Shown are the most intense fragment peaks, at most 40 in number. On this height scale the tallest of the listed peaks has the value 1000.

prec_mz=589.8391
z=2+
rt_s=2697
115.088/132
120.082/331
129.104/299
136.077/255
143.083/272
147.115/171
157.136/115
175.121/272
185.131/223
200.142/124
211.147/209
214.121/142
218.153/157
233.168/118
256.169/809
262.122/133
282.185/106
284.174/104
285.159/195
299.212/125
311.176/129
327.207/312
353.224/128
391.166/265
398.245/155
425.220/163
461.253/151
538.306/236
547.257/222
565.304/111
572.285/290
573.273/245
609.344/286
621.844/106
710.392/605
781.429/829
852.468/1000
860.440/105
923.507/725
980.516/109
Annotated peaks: 175.121 is y1 +R | 425.220 is y3 +SY | 538.306 is y4 +L | 609.344 is y5 +A | 710.392 is y6 +T | 781.429 is y7 +A | 852.468 is y8 +A | 923.507 is y9 +A | 143.083 is b2 +AA | 256.169 is b3 +L | 327.207 is b4 +A | 398.245 is b5 +A | 115.088 is a2 | 299.212 is a4 | 157.136 is int(AL-28) | 185.131 is int(AL) | 214.121 is int(AAA) | 136.077 is immonium Y
Interpretation: AALAAATALSYR
Posterior probability: 99%
Runners-up: none
Molecular formula: C52H87N15O16 | Error: +15.4 ppm | Share of listed intensity explained: 64% | Bonds covered: 9 of 11 | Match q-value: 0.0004 | Protein's organism: Leuconostoc gelidum | Order taken from the database: S10-Y11

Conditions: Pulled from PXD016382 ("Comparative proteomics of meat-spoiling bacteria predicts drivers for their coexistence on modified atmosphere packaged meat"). Sample details: material: bacterial cells; medium: meat simulation medium; time: exponential growth phase. Digested with trypsin. The measurements used Q Exactive HF-X as the mass spectrometer and HCD for fragmentation.